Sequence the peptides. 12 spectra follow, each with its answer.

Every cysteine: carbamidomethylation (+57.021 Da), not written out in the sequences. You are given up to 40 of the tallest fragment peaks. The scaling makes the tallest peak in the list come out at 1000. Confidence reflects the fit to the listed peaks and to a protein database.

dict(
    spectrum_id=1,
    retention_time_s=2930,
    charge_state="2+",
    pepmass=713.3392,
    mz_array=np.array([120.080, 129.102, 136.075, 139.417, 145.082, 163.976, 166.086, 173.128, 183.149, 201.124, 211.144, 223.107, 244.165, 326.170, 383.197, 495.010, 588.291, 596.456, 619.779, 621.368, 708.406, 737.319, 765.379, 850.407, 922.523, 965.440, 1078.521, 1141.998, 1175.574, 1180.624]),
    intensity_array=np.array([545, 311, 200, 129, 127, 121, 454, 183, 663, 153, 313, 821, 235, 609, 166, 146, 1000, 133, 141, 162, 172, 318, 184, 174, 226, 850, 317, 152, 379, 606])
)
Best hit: SYPLDIDACFPK
Posterior probability: 99%
Calculated monoisotopic mass: 1424.6646 Da | Source protein: Putative tRNA (cytidine(32)/guanosine(34)-2'-O)-methyltransferase (R74.7, Q22031)
Fragment annotation: 120.08 -> imm. F; 129.10 -> y1-H2O; 136.08 -> imm. Y; 183.15 -> int. PL-CO; 211.14 -> int. PL; 223.11 -> a2; 244.17 -> y2; 326.17 -> int. PLD; 588.29 -> y10++; 737.32 -> y6; 850.41 -> y7; 965.44 -> y8; 1078.52 -> y9; 1175.57 -> y10

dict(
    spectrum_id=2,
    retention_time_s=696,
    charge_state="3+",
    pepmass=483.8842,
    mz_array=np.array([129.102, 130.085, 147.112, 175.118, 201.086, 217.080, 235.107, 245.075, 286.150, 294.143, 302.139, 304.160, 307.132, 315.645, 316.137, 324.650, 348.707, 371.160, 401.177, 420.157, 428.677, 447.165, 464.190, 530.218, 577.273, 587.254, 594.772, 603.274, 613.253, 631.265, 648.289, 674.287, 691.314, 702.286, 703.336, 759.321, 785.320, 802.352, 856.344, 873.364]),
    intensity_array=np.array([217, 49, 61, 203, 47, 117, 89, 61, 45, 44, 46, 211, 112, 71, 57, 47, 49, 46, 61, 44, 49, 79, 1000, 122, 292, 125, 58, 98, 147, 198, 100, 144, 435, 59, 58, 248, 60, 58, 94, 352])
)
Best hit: DERETQNICER
Posterior probability: 99%
Calculated monoisotopic mass: 1448.6314 Da | Source protein: AP complex subunit beta (apb-1, Q9N4F3)
Fragment annotation: 175.12 -> y1; 217.08 -> a2; 245.08 -> b2; 286.15 -> y2-H2O; 304.16 -> y2; 307.13 -> b5-H2O++; 316.14 -> b5++; 371.16 -> b6-H2O++; 401.18 -> b3; 428.68 -> b7-NH3++; 447.17 -> y3-NH3; 464.19 -> y3; 530.22 -> b4; 577.27 -> y4; 594.77 -> y9-NH3++; 603.27 -> a5; 613.25 -> b5-H2O; 631.27 -> b5; 674.29 -> y5-NH3; 691.31 -> y5; 759.32 -> b6; 802.35 -> y6-NH3; 856.34 -> b7-NH3; 873.36 -> b7

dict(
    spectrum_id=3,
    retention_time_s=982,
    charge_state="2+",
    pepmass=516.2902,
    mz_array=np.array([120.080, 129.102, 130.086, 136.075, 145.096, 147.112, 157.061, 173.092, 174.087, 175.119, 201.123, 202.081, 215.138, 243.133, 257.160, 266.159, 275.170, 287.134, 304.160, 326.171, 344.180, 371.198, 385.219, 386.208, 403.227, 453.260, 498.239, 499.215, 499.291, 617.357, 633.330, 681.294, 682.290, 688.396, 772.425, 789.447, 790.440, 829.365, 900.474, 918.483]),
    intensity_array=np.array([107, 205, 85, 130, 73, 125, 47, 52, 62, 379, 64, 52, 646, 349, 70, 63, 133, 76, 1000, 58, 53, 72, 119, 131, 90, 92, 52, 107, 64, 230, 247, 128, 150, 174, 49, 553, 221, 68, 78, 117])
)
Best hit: LETATIQQK
Posterior probability: 99%
Calculated monoisotopic mass: 1030.5659 Da | Source protein: Thymidylate kinase (dtmk-1, Q22018)
Fragment annotation: 129.10 -> y1-H2O; 130.09 -> y1-NH3; 145.10 -> int. TA-CO; 147.11 -> y1; 173.09 -> int. TA; 215.14 -> a2; 243.13 -> b2; 257.16 -> y2-H2O; 275.17 -> y2; 326.17 -> b3-H2O; 344.18 -> b3; 385.22 -> y3-H2O; 403.23 -> y3; 617.36 -> y5; 688.40 -> y6; 789.45 -> y7; 900.47 -> y8-H2O; 918.48 -> y8

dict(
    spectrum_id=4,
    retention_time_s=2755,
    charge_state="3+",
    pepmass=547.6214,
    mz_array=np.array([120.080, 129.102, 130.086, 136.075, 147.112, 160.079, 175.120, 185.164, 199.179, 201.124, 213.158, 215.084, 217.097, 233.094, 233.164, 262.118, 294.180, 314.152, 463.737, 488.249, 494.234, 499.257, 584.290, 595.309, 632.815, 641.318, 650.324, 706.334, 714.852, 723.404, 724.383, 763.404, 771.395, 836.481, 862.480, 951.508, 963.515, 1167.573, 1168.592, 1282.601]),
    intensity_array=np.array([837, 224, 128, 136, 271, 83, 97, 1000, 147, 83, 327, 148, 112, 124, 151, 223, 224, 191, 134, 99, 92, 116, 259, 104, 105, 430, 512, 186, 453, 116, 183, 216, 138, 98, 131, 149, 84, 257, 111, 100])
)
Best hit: VLFNSEDIKDSVFK
Posterior probability: 99%
Calculated monoisotopic mass: 1639.8457 Da | Source protein: Protein pid-3 (pid-3, O76616)
Fragment annotation: 120.08 -> imm. F; 129.10 -> y1-H2O; 130.09 -> y1-NH3; 147.11 -> y1; 185.16 -> a2; 213.16 -> b2; 262.12 -> int. FN; 294.18 -> y2; 584.29 -> y10++; 595.31 -> y5; 641.32 -> y11++; 706.33 -> y12-NH3++; 714.85 -> y12++; 723.40 -> y6; 771.40 -> y13++; 836.48 -> y7; 951.51 -> y8; 1167.57 -> y10

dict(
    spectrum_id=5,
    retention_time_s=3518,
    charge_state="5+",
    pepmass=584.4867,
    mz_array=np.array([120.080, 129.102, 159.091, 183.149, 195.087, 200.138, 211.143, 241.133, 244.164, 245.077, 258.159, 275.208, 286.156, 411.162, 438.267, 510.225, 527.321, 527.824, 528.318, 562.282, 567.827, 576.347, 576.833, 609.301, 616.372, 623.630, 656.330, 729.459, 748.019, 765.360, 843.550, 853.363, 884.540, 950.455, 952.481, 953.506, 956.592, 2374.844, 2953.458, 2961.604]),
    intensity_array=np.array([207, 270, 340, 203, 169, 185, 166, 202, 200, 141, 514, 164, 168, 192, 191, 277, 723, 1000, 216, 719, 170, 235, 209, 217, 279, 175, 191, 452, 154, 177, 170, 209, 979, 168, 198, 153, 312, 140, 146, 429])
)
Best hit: GHESVVEDVAWHVLHDGVFGSVGDDKK
Posterior probability: 90%
Calculated monoisotopic mass: 2917.3995 Da | Source protein: Probable histone-binding protein lin-53 (lin-53, P90916)
Fragment annotation: 120.08 -> imm. F; 129.10 -> y1-H2O; 159.09 -> imm. W; 195.09 -> b2; 275.21 -> y2; 411.16 -> b4; 510.23 -> b5; 562.28 -> y5; 609.30 -> b6; 656.33 -> b18+++; 853.36 -> b8; 952.48 -> y9

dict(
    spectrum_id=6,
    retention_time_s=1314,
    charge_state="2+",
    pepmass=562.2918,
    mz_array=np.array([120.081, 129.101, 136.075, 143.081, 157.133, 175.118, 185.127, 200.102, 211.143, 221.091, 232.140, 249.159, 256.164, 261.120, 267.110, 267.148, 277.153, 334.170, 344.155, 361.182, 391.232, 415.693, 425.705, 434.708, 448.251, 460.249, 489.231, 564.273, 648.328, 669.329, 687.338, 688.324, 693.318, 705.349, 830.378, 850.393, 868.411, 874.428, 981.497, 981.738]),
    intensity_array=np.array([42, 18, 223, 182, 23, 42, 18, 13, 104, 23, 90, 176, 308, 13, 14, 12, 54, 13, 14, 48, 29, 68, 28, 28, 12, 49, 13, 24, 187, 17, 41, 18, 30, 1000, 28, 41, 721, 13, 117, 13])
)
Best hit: AALYGSTVEGR
Posterior probability: 99%
Calculated monoisotopic mass: 1122.5669 Da | Source protein: RRM domain-containing protein (sup-46, Q9XVS2)
Fragment annotation: 136.08 -> imm. Y; 143.08 -> b2; 157.13 -> int. AL-CO; 175.12 -> y1; 185.13 -> int. AL; 221.09 -> int. YG; 232.14 -> y2; 249.16 -> int. LY-CO; 256.16 -> b3; 277.15 -> int. LY; 344.16 -> y3-NH3; 361.18 -> y3; 425.71 -> y8-H2O++; 434.71 -> y8++; 460.25 -> y4; 648.33 -> y6; 687.34 -> y7-H2O; 688.32 -> y7-NH3; 705.35 -> y7; 868.41 -> y8; 874.43 -> b9-H2O; 981.50 -> y9

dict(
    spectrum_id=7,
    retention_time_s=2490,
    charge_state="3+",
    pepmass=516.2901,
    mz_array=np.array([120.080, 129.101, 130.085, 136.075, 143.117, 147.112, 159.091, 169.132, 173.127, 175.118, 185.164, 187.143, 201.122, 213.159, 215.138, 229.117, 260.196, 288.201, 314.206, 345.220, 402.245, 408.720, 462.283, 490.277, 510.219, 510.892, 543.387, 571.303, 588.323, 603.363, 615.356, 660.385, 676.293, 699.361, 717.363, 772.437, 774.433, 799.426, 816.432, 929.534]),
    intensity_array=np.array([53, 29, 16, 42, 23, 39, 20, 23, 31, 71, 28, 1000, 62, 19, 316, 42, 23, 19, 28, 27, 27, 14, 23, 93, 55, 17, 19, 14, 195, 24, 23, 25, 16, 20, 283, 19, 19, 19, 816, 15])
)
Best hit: RLGYLGNDDALVLK
Posterior probability: 90%
Calculated monoisotopic mass: 1545.8515 Da | Source protein: mRNA transport homolog 4 (mtr-4, Q23223)
Fragment annotation: 129.10 -> y1-H2O; 130.09 -> y1-NH3; 136.08 -> imm. Y; 147.11 -> y1; 260.20 -> y2; 462.28 -> a4; 490.28 -> b4; 543.39 -> y5; 603.36 -> b5; 660.39 -> b6; 774.43 -> b7

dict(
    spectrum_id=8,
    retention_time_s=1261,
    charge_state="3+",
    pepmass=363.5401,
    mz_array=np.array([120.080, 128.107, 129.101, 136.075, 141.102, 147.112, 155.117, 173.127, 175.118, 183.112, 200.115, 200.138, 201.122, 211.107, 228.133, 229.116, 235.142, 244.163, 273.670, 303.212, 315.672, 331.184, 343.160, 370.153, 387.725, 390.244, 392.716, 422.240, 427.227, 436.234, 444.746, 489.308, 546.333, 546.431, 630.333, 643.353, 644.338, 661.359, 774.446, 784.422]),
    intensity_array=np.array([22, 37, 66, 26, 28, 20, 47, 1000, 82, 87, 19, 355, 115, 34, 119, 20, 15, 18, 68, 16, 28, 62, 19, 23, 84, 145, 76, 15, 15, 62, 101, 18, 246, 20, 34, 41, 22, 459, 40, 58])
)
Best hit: SLNLDGVSKR
Posterior probability: 99%
Calculated monoisotopic mass: 1087.5986 Da
Fragment annotation: 173.13 -> a2; 175.12 -> y1; 183.11 -> b2-H2O; 200.14 -> int. LN-CO; 201.12 -> b2; 228.13 -> int. LN; 229.12 -> int. LD; 273.67 -> y5++; 303.21 -> y2; 331.18 -> y6++; 343.16 -> int. NLD; 387.73 -> y7++; 390.24 -> y3; 436.23 -> y8-NH3++; 444.75 -> y8++; 489.31 -> y4; 546.33 -> y5; 643.35 -> y6-H2O; 644.34 -> y6-NH3; 661.36 -> y6; 774.45 -> y7

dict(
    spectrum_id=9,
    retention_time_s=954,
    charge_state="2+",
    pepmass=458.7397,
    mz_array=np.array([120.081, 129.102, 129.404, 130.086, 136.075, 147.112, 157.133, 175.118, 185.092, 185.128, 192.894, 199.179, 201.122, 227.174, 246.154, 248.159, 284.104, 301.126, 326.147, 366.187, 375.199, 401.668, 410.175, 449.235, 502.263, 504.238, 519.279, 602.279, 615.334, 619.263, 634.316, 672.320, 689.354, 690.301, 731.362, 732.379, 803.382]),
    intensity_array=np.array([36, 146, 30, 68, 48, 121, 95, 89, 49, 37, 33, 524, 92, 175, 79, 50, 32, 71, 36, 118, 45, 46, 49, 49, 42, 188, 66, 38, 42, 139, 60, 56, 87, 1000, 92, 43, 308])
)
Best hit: ILADEEAR
Posterior probability: 99%
Calculated monoisotopic mass: 915.4662 Da | Source protein: C3H1-type domain-containing protein (CELE_T26A8.4, Q22805)
Fragment annotation: 157.13 -> int. LA-CO; 175.12 -> y1; 185.13 -> int. LA; 199.18 -> a2; 227.17 -> b2; 246.15 -> y2; 301.13 -> y5-H2O++; 375.20 -> y3; 504.24 -> y4; 619.26 -> y5; 690.30 -> y6; 803.38 -> y7

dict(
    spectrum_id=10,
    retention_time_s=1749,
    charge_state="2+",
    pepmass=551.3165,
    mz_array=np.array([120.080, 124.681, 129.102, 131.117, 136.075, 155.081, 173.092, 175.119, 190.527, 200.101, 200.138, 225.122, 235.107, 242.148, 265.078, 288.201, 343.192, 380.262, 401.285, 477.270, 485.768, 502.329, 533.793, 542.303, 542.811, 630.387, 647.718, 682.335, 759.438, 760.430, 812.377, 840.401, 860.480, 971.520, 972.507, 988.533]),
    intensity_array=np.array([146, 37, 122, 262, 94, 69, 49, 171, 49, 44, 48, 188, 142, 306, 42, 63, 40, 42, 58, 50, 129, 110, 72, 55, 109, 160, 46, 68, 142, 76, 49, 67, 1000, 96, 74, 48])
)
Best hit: LQTEQTLLR
Posterior probability: 99%
Calculated monoisotopic mass: 1100.6190 Da | Source protein: YqaJ domain-containing protein (CELE_F33E2.5, O01702)
Fragment annotation: 175.12 -> y1; 225.12 -> b2-NH3; 242.15 -> b2; 288.20 -> y2; 343.19 -> b3; 401.29 -> y3; 485.77 -> y8-H2O++; 502.33 -> y4; 542.30 -> parent-H2O++; 630.39 -> y5; 759.44 -> y6; 860.48 -> y7; 971.52 -> y8-NH3; 988.53 -> y8

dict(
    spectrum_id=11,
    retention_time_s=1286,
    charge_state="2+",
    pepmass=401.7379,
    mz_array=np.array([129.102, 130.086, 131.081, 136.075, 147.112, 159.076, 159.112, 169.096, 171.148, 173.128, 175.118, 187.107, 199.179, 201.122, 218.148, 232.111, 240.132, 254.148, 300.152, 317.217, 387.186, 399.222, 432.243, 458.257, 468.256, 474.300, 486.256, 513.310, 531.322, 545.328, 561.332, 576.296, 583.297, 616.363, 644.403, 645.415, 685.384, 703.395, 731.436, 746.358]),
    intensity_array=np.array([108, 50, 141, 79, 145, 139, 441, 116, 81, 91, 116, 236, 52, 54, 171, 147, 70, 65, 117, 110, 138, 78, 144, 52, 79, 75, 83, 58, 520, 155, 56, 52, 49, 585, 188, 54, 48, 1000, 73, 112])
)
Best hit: VSALDVAK
Posterior probability: 99%
Calculated monoisotopic mass: 801.4596 Da | Source protein: Conserved oligomeric Golgi complex subunit 4 (cogc-4, Q95XZ0)
Fragment annotation: 129.10 -> y1-H2O; 130.09 -> y1-NH3; 131.08 -> int. SA-CO; 147.11 -> y1; 159.08 -> int. SA; 159.11 -> a2; 169.10 -> b2-H2O; 187.11 -> b2; 201.12 -> y2-NH3; 218.15 -> y2; 240.13 -> b3-H2O; 300.15 -> int. ALD; 317.22 -> y3; 387.19 -> int. SALD; 399.22 -> int. ALDV; 432.24 -> y4; 458.26 -> a5; 486.26 -> b5; 545.33 -> y5; 616.36 -> y6; 685.38 -> y7-H2O; 703.40 -> y7

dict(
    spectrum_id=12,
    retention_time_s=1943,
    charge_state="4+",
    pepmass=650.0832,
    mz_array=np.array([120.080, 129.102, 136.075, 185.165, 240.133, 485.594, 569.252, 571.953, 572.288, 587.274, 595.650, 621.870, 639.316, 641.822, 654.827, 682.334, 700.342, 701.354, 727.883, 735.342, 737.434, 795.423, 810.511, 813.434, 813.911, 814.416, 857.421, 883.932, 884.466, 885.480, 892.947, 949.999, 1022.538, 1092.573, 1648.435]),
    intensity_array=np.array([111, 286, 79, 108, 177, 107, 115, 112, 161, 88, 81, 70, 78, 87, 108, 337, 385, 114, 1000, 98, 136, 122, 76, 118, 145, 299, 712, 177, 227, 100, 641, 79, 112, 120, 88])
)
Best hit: EKEAELLASGDPQHAHFSGPLHVK
Posterior probability: 90%
Calculated monoisotopic mass: 2596.3034 Da | Source protein: K Homology domain-containing protein (CELE_E02D9.1, Q8MXD9)
Fragment annotation: 120.08 -> imm. F; 129.10 -> y1-H2O; 240.13 -> b2-H2O; 485.59 -> y13+++; 569.25 -> b5-H2O; 571.95 -> b16+++; 572.29 -> b11++; 587.27 -> b5; 682.33 -> b6-H2O; 700.34 -> b6; 727.88 -> y13++; 737.43 -> y7; 795.42 -> b7-H2O; 813.43 -> b7; 813.91 -> y15++; 857.42 -> b16++; 883.93 -> y17-H2O++; 884.47 -> b8; 892.95 -> y17++; 1092.57 -> y10

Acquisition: Biological source: Caenorhabditis elegans. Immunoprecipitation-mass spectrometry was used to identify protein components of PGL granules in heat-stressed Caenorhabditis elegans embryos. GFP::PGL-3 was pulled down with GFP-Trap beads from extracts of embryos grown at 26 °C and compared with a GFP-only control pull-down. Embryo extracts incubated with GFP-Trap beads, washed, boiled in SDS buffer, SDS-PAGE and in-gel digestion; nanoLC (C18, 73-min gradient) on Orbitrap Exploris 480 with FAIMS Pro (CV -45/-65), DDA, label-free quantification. The protease used was trypsin. Spectra were recorded on Orbitrap Exploris 480 using HCD fragmentation.